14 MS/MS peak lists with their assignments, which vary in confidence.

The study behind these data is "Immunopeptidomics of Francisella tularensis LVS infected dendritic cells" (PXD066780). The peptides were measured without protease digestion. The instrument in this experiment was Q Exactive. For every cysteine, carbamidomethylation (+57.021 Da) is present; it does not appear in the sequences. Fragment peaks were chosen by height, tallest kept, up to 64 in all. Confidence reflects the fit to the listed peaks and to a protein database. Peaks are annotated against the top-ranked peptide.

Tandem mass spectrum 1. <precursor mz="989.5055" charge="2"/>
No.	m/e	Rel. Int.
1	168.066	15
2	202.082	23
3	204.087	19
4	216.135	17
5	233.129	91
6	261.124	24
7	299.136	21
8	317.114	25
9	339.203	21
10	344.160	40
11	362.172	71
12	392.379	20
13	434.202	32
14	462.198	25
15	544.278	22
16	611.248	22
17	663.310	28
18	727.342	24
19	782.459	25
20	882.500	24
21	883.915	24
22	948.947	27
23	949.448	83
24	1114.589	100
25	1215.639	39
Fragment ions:
  663.310 y5
  1114.589 y9
  1215.639 y10 +T
  202.082 b2 +SN
  299.136 b3 +P
  462.198 b4 +Y
  434.202 a4
  339.203 int(PQI)
  344.160 int(PYT-H2O)
  362.172 int(PYT)
Proposed sequence: SNPYTTVTPQIINSKWE
Match probability: 0.90
Mods: none | Chemical formula: C89H136N22O29 | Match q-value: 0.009 | Residues whose order the peaks leave open: S1-N2, T5-V7, P9-I12, N13-E17

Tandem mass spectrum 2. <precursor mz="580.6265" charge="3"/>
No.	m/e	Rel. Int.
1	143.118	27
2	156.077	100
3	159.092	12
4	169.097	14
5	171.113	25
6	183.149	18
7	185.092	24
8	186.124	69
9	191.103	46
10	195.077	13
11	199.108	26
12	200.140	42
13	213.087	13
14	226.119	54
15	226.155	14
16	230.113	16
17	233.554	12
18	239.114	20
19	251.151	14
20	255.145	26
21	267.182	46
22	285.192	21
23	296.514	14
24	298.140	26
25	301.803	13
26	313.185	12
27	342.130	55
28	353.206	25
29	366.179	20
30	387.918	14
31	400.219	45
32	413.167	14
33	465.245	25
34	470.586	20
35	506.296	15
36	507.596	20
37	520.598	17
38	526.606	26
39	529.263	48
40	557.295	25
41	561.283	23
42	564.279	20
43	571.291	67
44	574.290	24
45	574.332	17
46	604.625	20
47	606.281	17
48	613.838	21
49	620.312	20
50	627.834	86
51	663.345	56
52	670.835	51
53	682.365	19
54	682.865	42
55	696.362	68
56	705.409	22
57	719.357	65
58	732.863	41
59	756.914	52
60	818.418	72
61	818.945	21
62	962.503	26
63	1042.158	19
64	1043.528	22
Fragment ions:
  156.077 y1 +H
  255.145 y2 +V
  620.312 y5 +HID
  818.418 y7 +PT
  1043.528 y9 +PQ
  670.835 y12++ +PEA
  186.124 b2 +GK
  285.192 b3 +V
  400.219 b4 +D
  465.245 y4-H2O
  169.097 b2-NH3
  267.182 b3-H2O
  298.140 int(PEA)
  342.130 int(DPE)
  366.179 int(HID)
  413.167 int(DPEA)
  561.283 int(PQPTH)
  564.279 int(PTHID)
  663.345 int(PTHIDV)
Proposed sequence: GKVDPEAPQPTHIDVH
Match probability: 0.98
Mods: none | Chemical formula: C76H118N22O25 | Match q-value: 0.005 | Residues whose order the peaks leave open: G1-K2, P5-A7, P8-Q9, P10-T11, H12-D14

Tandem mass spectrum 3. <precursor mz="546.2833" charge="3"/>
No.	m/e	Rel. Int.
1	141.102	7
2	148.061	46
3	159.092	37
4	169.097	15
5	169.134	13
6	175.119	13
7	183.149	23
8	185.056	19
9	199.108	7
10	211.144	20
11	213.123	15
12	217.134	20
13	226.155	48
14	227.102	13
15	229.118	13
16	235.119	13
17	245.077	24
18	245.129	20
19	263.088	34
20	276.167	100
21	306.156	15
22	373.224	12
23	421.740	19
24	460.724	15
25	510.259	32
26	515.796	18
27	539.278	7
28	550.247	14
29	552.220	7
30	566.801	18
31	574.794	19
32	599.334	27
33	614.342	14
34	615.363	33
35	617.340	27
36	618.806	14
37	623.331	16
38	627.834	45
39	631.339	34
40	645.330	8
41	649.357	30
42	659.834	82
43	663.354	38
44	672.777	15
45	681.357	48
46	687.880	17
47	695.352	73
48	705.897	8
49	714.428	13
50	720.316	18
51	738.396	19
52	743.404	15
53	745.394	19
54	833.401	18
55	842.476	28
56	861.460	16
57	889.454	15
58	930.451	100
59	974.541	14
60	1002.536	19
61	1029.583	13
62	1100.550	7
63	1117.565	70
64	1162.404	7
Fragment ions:
  148.061 y1 +E
  263.088 y2 +D
  245.129 b2 +FP
  373.224 b3 +K
  539.278 b9++
  574.794 b10++ +A
  631.339 b11++ +I
  687.880 b12++ +L
  745.394 b13++ +D
  245.077 y2-H2O
  217.134 a2
Proposed sequence: FPKPYNSSRAILDE
Match probability: 0.98
Mods: none | Chemical formula: C74H113N19O23 | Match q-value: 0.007 | Residues whose order the peaks leave open: F1-P2, P4-R9

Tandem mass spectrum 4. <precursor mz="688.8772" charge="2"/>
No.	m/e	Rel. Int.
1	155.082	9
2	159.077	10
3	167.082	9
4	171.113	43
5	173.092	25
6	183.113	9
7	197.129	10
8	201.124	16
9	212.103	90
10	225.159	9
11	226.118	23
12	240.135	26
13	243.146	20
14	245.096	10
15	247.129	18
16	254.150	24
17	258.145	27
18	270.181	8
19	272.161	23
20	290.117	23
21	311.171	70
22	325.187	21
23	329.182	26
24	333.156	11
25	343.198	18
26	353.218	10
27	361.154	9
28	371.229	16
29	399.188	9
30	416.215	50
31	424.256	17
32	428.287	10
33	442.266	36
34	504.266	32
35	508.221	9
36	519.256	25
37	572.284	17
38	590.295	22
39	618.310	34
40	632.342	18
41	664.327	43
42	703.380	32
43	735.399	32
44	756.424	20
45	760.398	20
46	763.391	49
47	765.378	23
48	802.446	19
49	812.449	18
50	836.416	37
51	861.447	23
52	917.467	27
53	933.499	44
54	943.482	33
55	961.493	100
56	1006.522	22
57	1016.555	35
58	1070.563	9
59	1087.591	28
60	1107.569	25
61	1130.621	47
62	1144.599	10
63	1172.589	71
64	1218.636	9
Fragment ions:
  247.129 y2 +LD
  504.266 y4 +KE
  618.310 y5 +N
  765.378 y6 +F
  836.416 y7 +A
  1006.522 y9 +AV
  1107.569 y10 +T
  171.113 b2 +IG
  270.181 b3 +V
  371.229 b4 +T
  442.266 b5 +A
  1130.621 b11
  917.467 y8-H2O
  353.218 b4-H2O
  424.256 b5-H2O
  240.135 int(GVT-H2O)
  254.150 int(VTA-H2O)
  258.145 int(GVT)
  272.161 int(VTA)
  329.182 int(GVTA)
  333.156 int(AFN)
  343.198 int(TAVA)
  519.256 int(FNKE)
Proposed sequence: IGVTAVAFNKELD
Match probability: 0.99
Mods: none | Chemical formula: C62H101N15O20 | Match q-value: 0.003 | Residues whose order the peaks leave open: I1-G2, K10-E11, L12-D13

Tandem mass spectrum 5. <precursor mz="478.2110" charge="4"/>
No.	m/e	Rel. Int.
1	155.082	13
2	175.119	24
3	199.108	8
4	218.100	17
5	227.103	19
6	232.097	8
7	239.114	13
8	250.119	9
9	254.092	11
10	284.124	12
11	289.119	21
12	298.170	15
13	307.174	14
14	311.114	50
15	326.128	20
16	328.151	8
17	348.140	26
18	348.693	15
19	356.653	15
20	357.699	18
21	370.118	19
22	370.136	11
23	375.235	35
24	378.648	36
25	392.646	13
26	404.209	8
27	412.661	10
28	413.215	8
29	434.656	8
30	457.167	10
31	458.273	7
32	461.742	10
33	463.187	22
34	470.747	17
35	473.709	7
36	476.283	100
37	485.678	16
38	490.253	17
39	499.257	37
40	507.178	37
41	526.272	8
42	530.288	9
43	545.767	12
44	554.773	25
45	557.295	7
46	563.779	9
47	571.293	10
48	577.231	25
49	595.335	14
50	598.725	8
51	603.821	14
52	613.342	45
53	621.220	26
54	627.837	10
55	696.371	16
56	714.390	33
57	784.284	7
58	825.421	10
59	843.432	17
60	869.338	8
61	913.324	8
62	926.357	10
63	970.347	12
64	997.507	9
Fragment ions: no ion series assigned
Proposed sequence: no reliable match

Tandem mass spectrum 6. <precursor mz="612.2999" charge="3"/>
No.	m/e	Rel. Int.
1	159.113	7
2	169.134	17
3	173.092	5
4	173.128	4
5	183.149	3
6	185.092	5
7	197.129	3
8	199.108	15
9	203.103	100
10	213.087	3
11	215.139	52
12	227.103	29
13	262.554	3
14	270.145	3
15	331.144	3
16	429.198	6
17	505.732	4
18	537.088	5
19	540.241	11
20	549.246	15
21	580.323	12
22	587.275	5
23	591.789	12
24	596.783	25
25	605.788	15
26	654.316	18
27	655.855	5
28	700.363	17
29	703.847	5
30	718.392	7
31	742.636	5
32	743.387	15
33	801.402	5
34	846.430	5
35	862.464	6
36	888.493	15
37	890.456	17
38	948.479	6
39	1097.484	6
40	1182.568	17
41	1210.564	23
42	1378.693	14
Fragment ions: no ion series assigned
Proposed sequence: none found

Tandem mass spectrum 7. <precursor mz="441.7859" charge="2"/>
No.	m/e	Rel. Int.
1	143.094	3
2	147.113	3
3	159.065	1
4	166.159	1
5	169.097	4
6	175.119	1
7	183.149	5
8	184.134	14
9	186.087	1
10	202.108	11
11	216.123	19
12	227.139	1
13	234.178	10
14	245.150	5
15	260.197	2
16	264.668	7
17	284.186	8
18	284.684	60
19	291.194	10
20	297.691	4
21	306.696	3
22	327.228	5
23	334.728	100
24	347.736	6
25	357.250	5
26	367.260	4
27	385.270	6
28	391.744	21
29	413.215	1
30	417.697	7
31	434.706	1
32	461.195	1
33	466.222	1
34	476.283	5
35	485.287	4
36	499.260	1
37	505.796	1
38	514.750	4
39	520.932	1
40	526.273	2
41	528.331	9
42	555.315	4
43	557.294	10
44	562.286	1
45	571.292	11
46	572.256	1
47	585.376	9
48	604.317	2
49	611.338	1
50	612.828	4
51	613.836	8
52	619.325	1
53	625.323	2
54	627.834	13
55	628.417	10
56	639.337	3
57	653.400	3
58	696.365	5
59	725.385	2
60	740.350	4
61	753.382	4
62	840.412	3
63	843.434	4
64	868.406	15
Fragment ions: no ion series assigned
Proposed sequence: no peptide assigned

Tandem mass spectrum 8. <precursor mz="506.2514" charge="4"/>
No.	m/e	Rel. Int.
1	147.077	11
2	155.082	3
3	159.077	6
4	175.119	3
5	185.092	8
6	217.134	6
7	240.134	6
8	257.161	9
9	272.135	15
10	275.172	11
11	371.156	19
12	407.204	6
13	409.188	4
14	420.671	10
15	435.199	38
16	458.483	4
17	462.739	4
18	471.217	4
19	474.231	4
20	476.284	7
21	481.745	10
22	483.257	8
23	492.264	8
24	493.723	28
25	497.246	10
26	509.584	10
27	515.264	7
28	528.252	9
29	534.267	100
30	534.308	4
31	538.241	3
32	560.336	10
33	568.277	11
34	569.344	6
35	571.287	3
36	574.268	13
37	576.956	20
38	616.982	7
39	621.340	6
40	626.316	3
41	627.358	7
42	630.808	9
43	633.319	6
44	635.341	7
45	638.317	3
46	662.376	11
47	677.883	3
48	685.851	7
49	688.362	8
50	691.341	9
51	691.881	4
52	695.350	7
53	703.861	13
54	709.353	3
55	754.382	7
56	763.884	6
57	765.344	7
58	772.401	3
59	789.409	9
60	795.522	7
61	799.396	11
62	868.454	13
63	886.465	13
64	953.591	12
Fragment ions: no ion series assigned
Proposed sequence: unassigned

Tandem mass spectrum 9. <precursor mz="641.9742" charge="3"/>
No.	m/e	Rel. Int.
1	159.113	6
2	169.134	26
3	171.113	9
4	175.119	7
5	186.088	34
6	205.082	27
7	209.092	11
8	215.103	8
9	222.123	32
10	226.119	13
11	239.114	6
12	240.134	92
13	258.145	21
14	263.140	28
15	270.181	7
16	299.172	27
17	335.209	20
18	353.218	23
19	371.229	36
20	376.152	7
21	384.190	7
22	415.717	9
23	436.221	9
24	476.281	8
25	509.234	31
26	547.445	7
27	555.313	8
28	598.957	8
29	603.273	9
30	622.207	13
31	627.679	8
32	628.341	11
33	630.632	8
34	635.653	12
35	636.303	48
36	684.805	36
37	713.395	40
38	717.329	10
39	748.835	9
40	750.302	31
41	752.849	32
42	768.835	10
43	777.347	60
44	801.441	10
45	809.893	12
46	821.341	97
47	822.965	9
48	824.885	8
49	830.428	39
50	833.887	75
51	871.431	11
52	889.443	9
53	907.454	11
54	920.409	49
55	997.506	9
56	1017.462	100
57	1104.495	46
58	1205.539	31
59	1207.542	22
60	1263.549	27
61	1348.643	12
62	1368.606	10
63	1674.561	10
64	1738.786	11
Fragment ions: no ion series assigned
Proposed sequence: unidentified

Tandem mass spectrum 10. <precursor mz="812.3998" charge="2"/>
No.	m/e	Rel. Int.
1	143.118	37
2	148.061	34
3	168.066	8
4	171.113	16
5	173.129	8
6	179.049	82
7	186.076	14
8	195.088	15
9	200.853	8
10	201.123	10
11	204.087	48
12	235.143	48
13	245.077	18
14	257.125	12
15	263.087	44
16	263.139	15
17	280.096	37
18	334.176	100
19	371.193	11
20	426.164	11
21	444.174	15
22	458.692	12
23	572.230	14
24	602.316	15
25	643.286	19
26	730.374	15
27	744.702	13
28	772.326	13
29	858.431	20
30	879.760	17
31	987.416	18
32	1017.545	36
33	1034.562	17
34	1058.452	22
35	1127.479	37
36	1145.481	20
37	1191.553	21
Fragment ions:
  148.061 y1 +E
  263.087 y2 +D
  1191.553 y11
  171.113 b2 +GI
  334.176 b3 +Y
  1034.562 b10
  245.077 y2-H2O
  444.174 y4-H2O
  572.230 y5-H2O
  143.118 a2
Proposed sequence: GIYVSEKGTVQQADE
Match probability: 0.90
Mods: none | Chemical formula: C69H110N18O27 | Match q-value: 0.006 | Residues whose order the peaks leave open: G1-I2, S5-V10, Q11-A13

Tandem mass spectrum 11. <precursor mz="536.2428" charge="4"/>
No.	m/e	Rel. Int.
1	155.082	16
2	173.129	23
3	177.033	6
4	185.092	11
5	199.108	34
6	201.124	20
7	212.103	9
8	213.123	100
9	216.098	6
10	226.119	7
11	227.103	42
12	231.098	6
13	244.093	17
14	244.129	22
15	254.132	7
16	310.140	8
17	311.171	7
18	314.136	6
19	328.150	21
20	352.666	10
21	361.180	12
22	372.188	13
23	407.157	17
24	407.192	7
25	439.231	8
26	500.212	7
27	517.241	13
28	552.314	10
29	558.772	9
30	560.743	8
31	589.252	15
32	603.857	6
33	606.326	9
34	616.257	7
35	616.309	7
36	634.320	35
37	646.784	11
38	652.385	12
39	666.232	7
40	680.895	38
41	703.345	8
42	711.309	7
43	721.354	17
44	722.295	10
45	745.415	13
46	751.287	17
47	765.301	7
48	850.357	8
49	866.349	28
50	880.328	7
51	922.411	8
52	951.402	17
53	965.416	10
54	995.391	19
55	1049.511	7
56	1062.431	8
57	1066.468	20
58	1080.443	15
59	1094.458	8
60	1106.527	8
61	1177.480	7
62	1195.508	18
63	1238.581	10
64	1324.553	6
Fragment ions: no ion series assigned
Proposed sequence: no peptide assigned

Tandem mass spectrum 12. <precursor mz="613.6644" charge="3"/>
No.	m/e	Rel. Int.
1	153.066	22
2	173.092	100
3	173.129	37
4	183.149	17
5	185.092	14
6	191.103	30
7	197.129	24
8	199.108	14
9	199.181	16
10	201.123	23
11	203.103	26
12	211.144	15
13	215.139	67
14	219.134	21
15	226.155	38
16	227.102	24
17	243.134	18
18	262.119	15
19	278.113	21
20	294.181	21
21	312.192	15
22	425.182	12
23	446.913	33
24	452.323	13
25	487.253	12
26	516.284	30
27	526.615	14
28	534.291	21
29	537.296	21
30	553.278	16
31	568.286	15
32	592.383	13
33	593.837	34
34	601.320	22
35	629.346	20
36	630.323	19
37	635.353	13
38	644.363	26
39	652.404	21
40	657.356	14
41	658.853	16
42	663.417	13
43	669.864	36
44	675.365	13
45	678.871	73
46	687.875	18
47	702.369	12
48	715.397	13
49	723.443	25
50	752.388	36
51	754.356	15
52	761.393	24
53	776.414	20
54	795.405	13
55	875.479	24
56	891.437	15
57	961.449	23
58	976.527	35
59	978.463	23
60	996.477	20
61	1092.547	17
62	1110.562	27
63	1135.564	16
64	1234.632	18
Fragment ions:
  219.134 y2 +VT
  201.123 b2 +SL
  629.346 b5 +KYH
  776.414 b6 +F
  875.479 b7 +V
  976.527 b8 +T
  537.296 b9++ +P
  593.837 b10++ +L
  644.363 b11++ +T
  687.875 b12++ +S
  761.393 b13++ +M(ox)
  312.192 b3-NH3
  635.353 b11-H2O++
  678.871 b12-H2O++
  752.388 b13-H2O++
  173.129 a2
Proposed sequence: SLKYHFVTPLTSM(ox)VVT
Match probability: 0.99
Mods: oxidation on M13 | Chemical formula: C85H135N19O24S | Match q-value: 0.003 | Residues whose order the peaks leave open: S1-L2, K3-H5, V15-T16

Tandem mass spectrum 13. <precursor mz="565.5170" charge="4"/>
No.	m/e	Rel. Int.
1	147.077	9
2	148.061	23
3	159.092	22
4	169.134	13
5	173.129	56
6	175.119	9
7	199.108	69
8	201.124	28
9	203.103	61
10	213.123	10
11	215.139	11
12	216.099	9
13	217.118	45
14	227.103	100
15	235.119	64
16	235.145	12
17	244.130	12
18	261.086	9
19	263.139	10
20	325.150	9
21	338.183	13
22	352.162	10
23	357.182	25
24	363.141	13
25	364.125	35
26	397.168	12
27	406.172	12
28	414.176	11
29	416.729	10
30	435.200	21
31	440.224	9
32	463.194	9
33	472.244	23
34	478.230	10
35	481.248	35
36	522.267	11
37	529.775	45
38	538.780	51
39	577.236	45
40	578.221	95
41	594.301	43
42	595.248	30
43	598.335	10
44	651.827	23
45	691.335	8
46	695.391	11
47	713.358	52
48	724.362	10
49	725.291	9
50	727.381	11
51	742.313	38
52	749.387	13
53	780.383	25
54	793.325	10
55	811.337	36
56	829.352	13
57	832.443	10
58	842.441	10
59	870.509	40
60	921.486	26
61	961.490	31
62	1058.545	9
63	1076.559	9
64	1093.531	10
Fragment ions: no ion series assigned
Proposed sequence: unidentified

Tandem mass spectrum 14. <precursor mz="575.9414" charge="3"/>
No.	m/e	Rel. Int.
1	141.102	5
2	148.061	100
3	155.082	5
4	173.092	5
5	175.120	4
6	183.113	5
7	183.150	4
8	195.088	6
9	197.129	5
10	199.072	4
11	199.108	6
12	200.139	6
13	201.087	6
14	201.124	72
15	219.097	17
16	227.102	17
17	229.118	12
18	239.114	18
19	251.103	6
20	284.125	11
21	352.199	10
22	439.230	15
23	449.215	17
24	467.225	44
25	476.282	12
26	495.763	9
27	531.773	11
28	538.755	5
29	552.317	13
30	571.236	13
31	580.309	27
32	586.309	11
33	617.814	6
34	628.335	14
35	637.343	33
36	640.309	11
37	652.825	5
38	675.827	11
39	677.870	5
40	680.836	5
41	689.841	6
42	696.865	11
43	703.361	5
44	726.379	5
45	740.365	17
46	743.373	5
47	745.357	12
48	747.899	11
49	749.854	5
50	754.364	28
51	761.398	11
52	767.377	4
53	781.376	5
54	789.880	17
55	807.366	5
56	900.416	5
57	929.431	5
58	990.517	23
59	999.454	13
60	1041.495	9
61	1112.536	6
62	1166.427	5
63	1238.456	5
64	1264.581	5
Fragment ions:
  148.061 y1 +E
  219.097 y2 +A
  229.118 b2 +DI
  467.225 b4 +TH
  580.309 b5 +I
  743.373 b6 +Y
  617.814 b10++
  689.841 b12++ +GS
  754.364 b13++ +E
  789.880 b14++ +A
  201.087 y2-H2O
  449.215 b4-H2O
  990.517 b8-H2O
  495.763 b8-H2O++
  680.836 b12-H2O++
  745.357 b13-H2O++
  781.376 b14-NH3++
  201.124 a2
  439.230 a4
  552.317 a5
  199.108 int(PE-CO)
  227.102 int(PE)
  239.114 int(TH)
  284.125 int(PEG)
  352.199 int(ITH)
  571.236 int(PEGSEA)
Proposed sequence: DITHIYKHPEGSEAE
Match probability: 0.99
Mods: none | Chemical formula: C75H112N20O27 | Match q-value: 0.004 | Residues whose order the peaks leave open: D1-I2, T3-H4, K7-E10, G11-S12